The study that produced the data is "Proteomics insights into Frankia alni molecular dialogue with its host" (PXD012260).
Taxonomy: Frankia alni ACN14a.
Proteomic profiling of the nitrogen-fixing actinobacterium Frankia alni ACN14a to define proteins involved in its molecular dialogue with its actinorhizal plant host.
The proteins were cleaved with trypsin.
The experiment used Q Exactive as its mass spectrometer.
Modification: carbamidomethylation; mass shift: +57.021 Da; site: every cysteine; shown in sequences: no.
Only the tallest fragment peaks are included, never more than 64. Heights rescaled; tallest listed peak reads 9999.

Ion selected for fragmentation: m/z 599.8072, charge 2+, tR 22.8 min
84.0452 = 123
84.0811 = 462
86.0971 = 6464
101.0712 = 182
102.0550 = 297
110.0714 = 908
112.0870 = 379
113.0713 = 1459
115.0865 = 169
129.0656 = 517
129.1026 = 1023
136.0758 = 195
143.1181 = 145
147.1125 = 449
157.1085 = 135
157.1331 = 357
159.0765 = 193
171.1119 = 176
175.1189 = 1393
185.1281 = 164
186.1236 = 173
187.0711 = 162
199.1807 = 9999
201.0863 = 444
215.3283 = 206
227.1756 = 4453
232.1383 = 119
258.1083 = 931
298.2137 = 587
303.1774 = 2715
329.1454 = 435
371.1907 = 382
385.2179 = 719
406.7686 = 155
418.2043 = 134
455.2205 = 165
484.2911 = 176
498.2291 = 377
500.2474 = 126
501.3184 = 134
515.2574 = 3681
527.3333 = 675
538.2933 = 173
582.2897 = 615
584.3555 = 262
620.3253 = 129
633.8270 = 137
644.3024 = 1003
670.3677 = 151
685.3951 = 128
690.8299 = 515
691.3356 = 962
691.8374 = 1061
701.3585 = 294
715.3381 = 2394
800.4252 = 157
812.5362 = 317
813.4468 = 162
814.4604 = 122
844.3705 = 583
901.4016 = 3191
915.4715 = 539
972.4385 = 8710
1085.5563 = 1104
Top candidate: IIAGEAEPDAGR (confidence 0.99)
PTMs: none
Calculated mass: 1197.5990 Da
Precursor error: +0.7 ppm
Intensity explained: 77%
Backbone bonds with an ion: 9 of 11
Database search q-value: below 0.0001
Protein: ABC transporter ATP-binding subunit (FRAAL6277, Q0RCC6)
Position in protein: 50-61
Neutral mass: 1197.600 Da
Order not fixed by the main ion series: G4-E5
Labelled peaks:
84.0452	imm. E-H2O
86.0971	imm. L/I
101.0712	internal-AG-CO
102.0550	imm. E
112.0870	imm. R-NH3
129.0656	internal-AG
157.1085	y1-H2O
157.1331	internal-IA-CO
159.0765	internal-GE-CO
175.1189	y1
185.1281	internal-IA
187.0711	internal-GE
199.1807	a2
201.0863	internal-EA
227.1756	b2
232.1383	y2
258.1083	internal-AGE
298.2137	b3
303.1774	y3
329.1454	internal-AGEA
371.1907	internal-IAGE
418.2043	y4
498.2291	y5-NH3
515.2574	y5
644.3024	y6
715.3381	y7
901.4016	y9
972.4385	y10